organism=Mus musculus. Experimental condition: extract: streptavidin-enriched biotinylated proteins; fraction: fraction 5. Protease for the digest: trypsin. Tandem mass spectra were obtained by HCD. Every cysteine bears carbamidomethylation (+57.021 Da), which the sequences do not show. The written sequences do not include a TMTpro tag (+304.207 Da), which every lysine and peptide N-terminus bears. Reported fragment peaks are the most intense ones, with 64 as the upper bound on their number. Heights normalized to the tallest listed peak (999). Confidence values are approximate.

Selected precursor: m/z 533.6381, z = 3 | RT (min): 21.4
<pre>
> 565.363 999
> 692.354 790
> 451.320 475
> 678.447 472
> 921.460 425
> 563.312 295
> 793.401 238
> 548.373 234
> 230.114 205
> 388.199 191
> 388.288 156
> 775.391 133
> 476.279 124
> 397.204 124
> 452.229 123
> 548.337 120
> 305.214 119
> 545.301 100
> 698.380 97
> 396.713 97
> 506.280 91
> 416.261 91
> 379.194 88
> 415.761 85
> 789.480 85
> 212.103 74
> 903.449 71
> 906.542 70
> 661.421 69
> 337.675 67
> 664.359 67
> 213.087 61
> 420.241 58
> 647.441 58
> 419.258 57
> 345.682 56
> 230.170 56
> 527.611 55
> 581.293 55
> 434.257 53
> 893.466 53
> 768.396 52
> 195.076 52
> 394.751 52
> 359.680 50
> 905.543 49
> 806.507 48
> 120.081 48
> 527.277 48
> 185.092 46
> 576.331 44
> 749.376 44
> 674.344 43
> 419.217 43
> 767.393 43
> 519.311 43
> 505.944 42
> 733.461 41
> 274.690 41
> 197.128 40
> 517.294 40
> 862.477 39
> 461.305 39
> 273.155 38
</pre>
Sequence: NGSETQLNK (firm)
Modifications: only the fixed ones | Mass error: +0.2 ppm | Share of listed intensity explained: 64% | Cleavages seen: 8 of 8 | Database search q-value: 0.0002 | Organism: Mus musculus | Stretches of unproven order: none
Assignments: 451.320 y1; 565.363 y2; 678.447 y3; 806.507 y4; 419.258 b1; 476.279 b2; 563.312 b3; 692.354 b4; 793.401 b5; 921.460 b6; 548.337 y2-NH3; 661.421 y3-NH3; 789.480 y4-NH3; 545.301 b3-H2O; 674.344 b4-H2O; 775.391 b5-H2O; 903.449 b6-H2O; 664.359 a4; 893.466 a6; 212.103 int TQ-H2O; 230.114 int TQ; 305.214 whole tag